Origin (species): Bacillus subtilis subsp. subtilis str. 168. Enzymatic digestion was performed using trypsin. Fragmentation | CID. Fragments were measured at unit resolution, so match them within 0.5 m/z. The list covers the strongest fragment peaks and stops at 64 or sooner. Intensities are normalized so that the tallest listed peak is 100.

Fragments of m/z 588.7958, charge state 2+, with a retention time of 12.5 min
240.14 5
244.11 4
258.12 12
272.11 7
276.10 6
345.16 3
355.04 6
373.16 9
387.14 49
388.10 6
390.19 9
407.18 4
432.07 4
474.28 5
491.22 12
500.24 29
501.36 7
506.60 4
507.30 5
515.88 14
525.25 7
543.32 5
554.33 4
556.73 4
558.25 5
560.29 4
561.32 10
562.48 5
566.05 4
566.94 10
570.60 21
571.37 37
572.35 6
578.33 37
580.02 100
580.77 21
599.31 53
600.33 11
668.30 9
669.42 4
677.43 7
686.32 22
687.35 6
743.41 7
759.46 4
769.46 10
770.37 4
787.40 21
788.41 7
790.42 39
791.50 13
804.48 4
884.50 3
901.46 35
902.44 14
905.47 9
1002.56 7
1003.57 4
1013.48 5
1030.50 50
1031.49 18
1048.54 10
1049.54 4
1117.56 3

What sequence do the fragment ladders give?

Precursor (2+) at m/z 588.7958: neutral mass 1175.577 Da.

y series, C-terminal residue first, counted from water plus a proton (19.018):
y2 276.10: +257.08 = a gap that fits A + W, or C(+57.02) + P, or E + K/Q, or R + T (order open)
y3 390.19: +114.09 = N
y4 491.22: +101.03 = T
y5 578.33: +87.11 = S
y6 677.43: +99.10 = V
y7 790.42: +112.99 = L/I
y8 905.47: +115.05 = D
Final y -> MH+: 271.11 = a gap that fits D + R (order open)

b series from the N-terminal end, starting value H+ (1.007):
b2 272.11: +271.10 = a gap that fits D + R (order open)
b3 387.14: +115.03 = D
b4 500.24: +113.10 = L/I
b5 599.31: +99.07 = V
b6 686.32: +87.01 = S
b7 787.40: +101.08 = T
b8 901.46: +114.06 = N
b9 1030.50: +129.04 = E
From the end of the b ladder to the whole peptide (MH+, less water): 128.07 = K/Q

Putting the steps together: [gap 271.10]DLVSTNE(K/Q). This is not a full sequence. L = Leu or Ile.

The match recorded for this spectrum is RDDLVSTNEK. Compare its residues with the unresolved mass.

Gap 271.10 -> RD (271.128)
Total: 1175.578 Da calculated, 1175.577 Da from the precursor.

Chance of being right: 0.99
Labelled peaks: a2+ at 244.11, y2-H2O+ at 258.12, b2+ at 272.11, y2+ at 276.10, y3-NH3+ at 373.16, b3+ at 387.14, b3+ 13C at 388.10, y3+ at 390.19, y4-NH3+ at 474.28, y4+ at 491.22, b4+ at 500.24, b4+ 13C at 501.36, b9++ at 515.88, y5-H2O+ at 560.29, y5-NH3+ at 561.32, y5+ at 578.33, prec-H2O++ at 580.02, prec-NH3++ at 580.77, b5+ at 599.31, b5+ 13C at 600.33, b6-H2O+ at 668.30, y6+ at 677.43, b6+ at 686.32, b6+ 13C at 687.35, a7+ at 759.46, b7-H2O+ at 769.46, b7+ at 787.40, b7+ 13C at 788.41, y7+ at 790.42, y7+ 13C at 791.50, b8-NH3+ at 884.50, b8+ at 901.46, b8+ 13C at 902.44, y8+ at 905.47, b9-NH3+ at 1013.48, b9+ at 1030.50, b9+ 13C at 1031.49